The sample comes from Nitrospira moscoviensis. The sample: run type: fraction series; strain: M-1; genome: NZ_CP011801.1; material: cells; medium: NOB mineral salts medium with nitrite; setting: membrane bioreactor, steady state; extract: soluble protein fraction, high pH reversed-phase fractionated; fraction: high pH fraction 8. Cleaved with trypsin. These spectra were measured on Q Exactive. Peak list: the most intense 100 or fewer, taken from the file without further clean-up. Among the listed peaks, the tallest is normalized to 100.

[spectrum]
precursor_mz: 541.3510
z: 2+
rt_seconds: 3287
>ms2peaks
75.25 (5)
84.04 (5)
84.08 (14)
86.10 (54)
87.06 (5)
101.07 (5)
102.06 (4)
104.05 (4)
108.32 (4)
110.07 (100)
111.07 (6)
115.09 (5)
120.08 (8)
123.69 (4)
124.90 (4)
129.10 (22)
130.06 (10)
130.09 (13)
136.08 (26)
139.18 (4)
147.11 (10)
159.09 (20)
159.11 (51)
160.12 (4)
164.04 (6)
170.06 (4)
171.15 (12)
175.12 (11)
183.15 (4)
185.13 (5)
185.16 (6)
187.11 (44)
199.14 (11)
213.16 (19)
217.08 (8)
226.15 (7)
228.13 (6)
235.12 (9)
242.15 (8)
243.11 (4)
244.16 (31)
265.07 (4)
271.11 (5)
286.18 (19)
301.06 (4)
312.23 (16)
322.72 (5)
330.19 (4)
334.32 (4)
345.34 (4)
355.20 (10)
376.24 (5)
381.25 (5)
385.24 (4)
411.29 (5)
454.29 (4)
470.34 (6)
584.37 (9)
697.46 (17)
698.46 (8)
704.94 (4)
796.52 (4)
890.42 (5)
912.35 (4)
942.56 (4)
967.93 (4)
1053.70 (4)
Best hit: SVVVLVLQPK - 0.99
Formula: C51H92N12O13 | Calculated monoisotopic mass: 1080.6907 Da | Protein match: Glycogen operon protein GlgX-like protein (glgX, A0A0K2GH55) | Position in protein: 706-715 | Protein's organism: Nitrospira moscoviensis | Measured neutral mass: 1080.687 Da | Order not shown by the fragments: S1-V2, V6-Q8
Fragment annotation:
86.10 Imm-L/I
159.11 a2
187.11 b2
244.16 y2
129.10 y1-18
286.18 b3
697.46 y6
312.23 VVL internal
84.08 Imm-K-17
130.09 y1-17
147.11 y1
355.20 y3-17
584.37 y5
698.46 y6+i
226.15 y2-18
101.07 Imm-Q
84.04 Imm-Q-17
385.24 b4
796.52 y7
160.12 a2+i